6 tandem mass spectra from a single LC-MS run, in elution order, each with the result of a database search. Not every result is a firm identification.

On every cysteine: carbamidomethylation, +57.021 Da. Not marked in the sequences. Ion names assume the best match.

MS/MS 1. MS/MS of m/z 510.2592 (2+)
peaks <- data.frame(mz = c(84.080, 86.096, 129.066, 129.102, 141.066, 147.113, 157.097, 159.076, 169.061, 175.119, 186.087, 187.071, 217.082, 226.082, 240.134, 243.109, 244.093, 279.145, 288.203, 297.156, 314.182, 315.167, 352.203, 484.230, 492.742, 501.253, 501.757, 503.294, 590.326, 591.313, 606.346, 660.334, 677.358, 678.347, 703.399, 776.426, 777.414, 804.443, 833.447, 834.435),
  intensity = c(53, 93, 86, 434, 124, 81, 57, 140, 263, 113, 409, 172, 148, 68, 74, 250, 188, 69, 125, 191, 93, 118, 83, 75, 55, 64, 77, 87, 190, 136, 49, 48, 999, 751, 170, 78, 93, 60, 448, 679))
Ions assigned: 677.358 [y6], 833.447 [y8], 129.102 [int. GV-CO], 169.061 [b2-H2O], 590.326 [y5], 244.093 [b3], 187.071 [b2], 159.076 [a2], 288.203 [y2], 175.119 [y1], 86.096 [L/I immonium], 503.294 [y4], 776.426 [y7], 501.757 [prec-H2O(2+)+i], 226.082 [b3-H2O], 501.253 [prec-H2O(2+)], 157.097 [int. GV], 660.334 [y6-NH3]
Proposed peptide: GQ(deam)GVSSSQIR, possible; or GQGVSSSQ(deam)IR, unlikely

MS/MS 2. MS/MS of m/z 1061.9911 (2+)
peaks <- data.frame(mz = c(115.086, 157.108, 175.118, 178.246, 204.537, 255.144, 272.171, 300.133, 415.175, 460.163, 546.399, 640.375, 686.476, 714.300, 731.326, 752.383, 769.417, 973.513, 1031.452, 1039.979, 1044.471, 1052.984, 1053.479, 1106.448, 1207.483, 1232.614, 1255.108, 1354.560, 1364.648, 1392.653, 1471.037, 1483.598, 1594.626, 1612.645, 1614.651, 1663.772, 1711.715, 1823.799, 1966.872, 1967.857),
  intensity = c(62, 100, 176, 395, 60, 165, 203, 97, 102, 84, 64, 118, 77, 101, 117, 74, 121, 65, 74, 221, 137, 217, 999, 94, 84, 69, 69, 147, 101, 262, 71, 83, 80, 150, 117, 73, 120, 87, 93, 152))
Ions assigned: 1053.479 [prec-NH3(2+)], 1392.653 [b13], 1052.984 [prec-H2O(2+)], 272.171 [y2], 175.118 [y1], 255.144 [y2-NH3], 1612.645 [y13], 1354.560 [y11], 769.417 [b7], 1711.715 [y14], 640.375 [b6], 731.326 [y5], 415.175 [y3-NH3], 714.300 [y5-NH3], 157.108 [y1-H2O], 300.133 [int. PW(ox)], 1106.448 [y9], 1966.872 [y17], 460.163 [int. CPW(ox)], 1207.483 [y10], 1483.598 [y12], 1594.626 [y13-H2O], 1232.614 [b12]
Proposed peptide: RGVVVEEFTGTGCPW(ox)CPR, likely; or RGVVVEEFTGTGCP(ox)WCPR, unlikely

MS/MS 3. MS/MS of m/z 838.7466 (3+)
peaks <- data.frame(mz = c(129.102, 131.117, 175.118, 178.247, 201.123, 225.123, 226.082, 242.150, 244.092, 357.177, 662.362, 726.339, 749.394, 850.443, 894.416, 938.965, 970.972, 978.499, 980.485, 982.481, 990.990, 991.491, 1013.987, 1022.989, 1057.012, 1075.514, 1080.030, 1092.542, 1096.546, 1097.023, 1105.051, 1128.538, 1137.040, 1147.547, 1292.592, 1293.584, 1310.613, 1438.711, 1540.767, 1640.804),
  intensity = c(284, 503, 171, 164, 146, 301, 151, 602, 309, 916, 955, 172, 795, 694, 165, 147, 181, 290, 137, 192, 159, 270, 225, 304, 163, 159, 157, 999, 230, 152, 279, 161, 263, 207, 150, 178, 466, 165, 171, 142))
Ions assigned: 1092.542 [y9], 662.362 [y5], 357.177 [b3], 749.394 [y6], 850.443 [y7], 242.150 [b2], 1310.613 [y10], 244.092 [int. QD], 1022.989 [y17(2+)], 225.123 [b2-NH3], 978.499 [y8], 1105.051 [y19-CH4SO(2+)], 991.491 [y17-CH4SO(2+)+i], 1137.040 [y19(2+)], 1013.987 [y17-H2O(2+)], 970.972 [y16-NH3(2+)], 1293.584 [y10-NH3], 175.118 [y1], 1438.711 [y11], 894.416 [y14(2+)], 1128.538 [y19-NH3(2+)], 1075.514 [y9-NH3], 990.990 [y17-CH4SO(2+)], 1292.592 [y10-H2O], 201.123 [int. LS], 1640.804 [y13]
Proposed peptide: LQDLSGLM(ox)TTKW(diox)NQTSPYNLR, probable
Modifications: oxidation on M8 and dioxidation on W12
Precursor mass error: -1.6 ppm

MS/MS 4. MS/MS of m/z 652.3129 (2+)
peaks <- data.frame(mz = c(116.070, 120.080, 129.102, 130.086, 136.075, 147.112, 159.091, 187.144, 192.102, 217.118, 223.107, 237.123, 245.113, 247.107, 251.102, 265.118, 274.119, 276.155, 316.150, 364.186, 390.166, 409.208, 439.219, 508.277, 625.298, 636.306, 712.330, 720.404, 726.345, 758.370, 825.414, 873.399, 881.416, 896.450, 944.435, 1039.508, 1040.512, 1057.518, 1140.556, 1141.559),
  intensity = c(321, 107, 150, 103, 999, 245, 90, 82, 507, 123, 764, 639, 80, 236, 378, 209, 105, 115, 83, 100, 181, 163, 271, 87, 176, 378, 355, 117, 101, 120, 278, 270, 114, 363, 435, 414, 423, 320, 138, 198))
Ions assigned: 136.075 [Y immonium], 237.123 [a2], 1040.512 [y8+i], 1039.508 [y8], 896.450 [y7], 712.330 [y5], 825.414 [y6], 439.219 [y3], 147.112 [y1], 247.107 [b2-H2O], 265.118 [b2], 390.166 [b3-H2O], 625.298 [y4], 129.102 [y1-H2O], 1140.556 [y9], 217.118 [int. TE(me)-CO], 276.155 [y2], 274.119 [int. SW], 130.086 [y1-NH3], 159.091 [W immonium], 316.150 [int. TE(me)A], 245.113 [int. TE(me)]
Proposed peptide: YTE(me)ALSWYEK, probable
Modifications: methylation on E3
Precursor mass error: -1.5 ppm

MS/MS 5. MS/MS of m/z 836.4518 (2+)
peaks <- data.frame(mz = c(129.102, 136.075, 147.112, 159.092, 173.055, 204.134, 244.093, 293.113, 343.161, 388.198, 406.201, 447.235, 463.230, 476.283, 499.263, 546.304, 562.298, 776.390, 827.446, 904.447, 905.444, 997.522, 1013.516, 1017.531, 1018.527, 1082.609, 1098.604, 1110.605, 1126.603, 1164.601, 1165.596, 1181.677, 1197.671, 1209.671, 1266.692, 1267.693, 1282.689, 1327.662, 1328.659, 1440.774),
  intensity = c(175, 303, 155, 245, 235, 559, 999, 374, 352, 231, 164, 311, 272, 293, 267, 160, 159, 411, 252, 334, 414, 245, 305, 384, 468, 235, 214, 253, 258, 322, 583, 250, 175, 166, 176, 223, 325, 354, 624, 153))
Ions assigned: 204.134 [y2], 463.230 [y4], 499.263 [b4], 1110.605 [b10], 827.446 [prec-H2O(2+)], 1181.677 [a11], 159.092 [W immonium], 997.522 [b9], 1082.609 [a10], 388.198 [y3-H2O], 1267.693 [b12+i], 1266.692 [b12], 129.102 [y1-H2O], 1209.671 [b11], 562.298 [y5], 147.112 [y1]
Proposed peptide: INRDWAIGAIVGW(ox)GK, likely

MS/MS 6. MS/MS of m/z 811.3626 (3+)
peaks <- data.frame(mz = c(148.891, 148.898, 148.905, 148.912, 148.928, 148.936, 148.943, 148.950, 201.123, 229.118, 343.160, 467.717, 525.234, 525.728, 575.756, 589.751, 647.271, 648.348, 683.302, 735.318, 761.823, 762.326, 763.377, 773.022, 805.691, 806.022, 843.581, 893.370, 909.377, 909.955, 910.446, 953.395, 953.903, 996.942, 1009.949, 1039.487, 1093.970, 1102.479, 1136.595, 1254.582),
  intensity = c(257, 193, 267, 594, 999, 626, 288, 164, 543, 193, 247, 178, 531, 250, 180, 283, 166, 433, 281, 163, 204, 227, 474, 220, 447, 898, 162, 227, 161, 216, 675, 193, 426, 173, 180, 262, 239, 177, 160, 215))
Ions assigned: 806.022 [prec-NH3(3+)+i], 910.446 [y7], 201.123 [a2], 763.377 [y6], 805.691 [prec-NH3(3+)], 648.348 [y5], 953.903 [y16(2+)+i], 683.302 [y11-H2O(2+)], 1039.487 [y8], 343.160 [b3], 1093.970 [y19-NH3(2+)], 773.022 [y20(3+)], 1254.582 [y10], 229.118 [b2], 953.395 [y16(2+)], 1009.949 [y17(2+)], 1102.479 [y19(2+)], 909.377 [y15-NH3(2+)]
Proposed peptide: DLNALAQGLDENTEFDMLQTR with a potassium ion in place of a proton (+37.956 Da); the site is not settled, possible

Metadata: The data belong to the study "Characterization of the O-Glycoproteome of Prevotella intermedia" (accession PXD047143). Organism: Prevotella intermedia ATCC 25611 = DSM 20706. Sample conditions: strain: ATCC 25611. The protease used was trypsin. Instrument for these spectra: Orbitrap Fusion Lumos.